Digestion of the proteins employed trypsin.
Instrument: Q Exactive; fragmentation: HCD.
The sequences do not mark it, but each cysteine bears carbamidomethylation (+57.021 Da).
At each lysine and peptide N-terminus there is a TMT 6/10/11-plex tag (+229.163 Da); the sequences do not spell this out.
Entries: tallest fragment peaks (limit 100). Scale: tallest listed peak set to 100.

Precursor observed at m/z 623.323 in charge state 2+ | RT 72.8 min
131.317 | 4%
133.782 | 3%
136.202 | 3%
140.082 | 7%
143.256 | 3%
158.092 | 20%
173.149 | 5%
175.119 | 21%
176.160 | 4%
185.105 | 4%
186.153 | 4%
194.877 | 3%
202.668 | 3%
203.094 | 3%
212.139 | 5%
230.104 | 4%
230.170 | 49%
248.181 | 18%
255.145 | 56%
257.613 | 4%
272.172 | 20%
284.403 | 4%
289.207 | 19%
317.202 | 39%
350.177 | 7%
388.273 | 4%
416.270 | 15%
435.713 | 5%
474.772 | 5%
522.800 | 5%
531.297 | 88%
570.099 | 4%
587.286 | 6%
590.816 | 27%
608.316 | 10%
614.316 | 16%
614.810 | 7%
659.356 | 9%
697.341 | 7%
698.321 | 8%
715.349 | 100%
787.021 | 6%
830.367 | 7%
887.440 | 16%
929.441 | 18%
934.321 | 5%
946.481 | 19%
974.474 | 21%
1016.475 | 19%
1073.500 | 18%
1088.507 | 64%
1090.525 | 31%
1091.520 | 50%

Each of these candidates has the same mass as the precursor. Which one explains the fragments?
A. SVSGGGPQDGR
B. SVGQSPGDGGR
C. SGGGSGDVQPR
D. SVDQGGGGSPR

Result: D, SVDQGGGGSPR. Looking at matched b and y ions, we get 5 for A, 5 for B, 6 for C and 12 for D.

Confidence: 99%
Peaks accounted for: 715.349 is y(8), 531.297 is b(3), 255.145 is y(2)-NH3, 230.170 is tag ion, 317.202 is b(1), 175.119 is y(1), 974.474 is b(9), 158.092 is y(1)-NH3, 272.172 is y(2), 946.481 is a(9), 289.207 is a(1), 929.441 is y(10), 887.440 is b(8), 614.316 is p-H2O 2+, 416.270 is b(2), 659.356 is b(4), 698.321 is y(8)-NH3, 614.810 is p-NH3 2+, 830.367 is y(9), 697.341 is y(8)-H2O, 587.286 is y(7), 388.273 is a(2)